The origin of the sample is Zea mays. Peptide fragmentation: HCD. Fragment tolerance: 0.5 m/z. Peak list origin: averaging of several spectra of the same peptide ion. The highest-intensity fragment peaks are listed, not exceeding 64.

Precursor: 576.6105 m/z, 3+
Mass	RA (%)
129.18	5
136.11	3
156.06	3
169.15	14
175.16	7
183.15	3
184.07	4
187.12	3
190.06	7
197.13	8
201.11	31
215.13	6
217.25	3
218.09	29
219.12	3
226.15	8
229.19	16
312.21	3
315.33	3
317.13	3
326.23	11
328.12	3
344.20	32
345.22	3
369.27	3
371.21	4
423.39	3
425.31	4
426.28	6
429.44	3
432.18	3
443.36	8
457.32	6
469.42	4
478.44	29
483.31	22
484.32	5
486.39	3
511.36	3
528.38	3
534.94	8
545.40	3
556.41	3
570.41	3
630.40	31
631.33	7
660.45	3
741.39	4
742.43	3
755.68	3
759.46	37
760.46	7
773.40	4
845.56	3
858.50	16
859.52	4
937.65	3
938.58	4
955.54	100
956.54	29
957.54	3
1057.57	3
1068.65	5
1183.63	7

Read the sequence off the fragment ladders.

Taking the precursor at m/z 576.6105 with its charge of 3+, we get a neutral mass of 1726.810 Da.

Reading from the C-terminal end, the y series starts at water plus a proton (19.018):
y1 175.16: +156.14 = R
y2 312.21: +137.05 = H
y3 369.27: +57.06 = G
y4 426.28: +57.01 = G
y5 483.31: +57.03 = G
y6 630.40: +147.09 = F
y7 759.46: +129.06 = E
y8 858.50: +99.04 = V
y9 955.54: +97.04 = P
y10 1068.65: +113.11 = L/I
y11 1183.63: +114.98 = D
From the last y ion up to MH+: 544.19 = a gap of unknown composition

b ladder, read from the N-terminal end, beginning with a proton (1.007):
b2 218.09: +217.08 = tentatively C + N, order unknown
b3 317.13: +99.04 = V
b4 432.18: +115.05 = D
b5 545.40: +113.22 = L/I
b6 660.45: +115.05 = D
b7 773.40: +112.95 = L/I

These singly charged ions give only part of the sequence: <217.08>VDLDLPVEFGGGHR. L = Leu or Ile.

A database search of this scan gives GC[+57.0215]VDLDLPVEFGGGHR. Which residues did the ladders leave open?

GC[+57.0215] accounts for the 217.08 gap (calc. 217.052).
Its calculated mass is 1726.810 Da, and the precursor gives 1726.810.

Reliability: high
Interpreted peaks: y1 +R = 175.16 | y2 +H = 312.21 | y3 +G = 369.27 | y4 +G = 426.28 | y5 +G = 483.31 | y6 +F = 630.40 | y7 +E = 759.46 | y8 +V = 858.50 | y9 +P = 955.54 | y9²⁺ = 478.44 | y10 +L = 1068.65 | y10²⁺ = 534.94 | y11 +D = 1183.63 | b2 +GC[+57.0215] = 218.09 | b3 +V = 317.13 | b4 +D = 432.18 | b5 +L = 545.40 | b6 +D = 660.45 | b7 +L = 773.40 | y7-H2O = 741.39 | a2 = 190.06 | y5 isotope = 484.32 | y6 isotope = 631.33 | y7 isotope = 760.46 | y8 isotope = 859.52 | y9 isotope = 956.54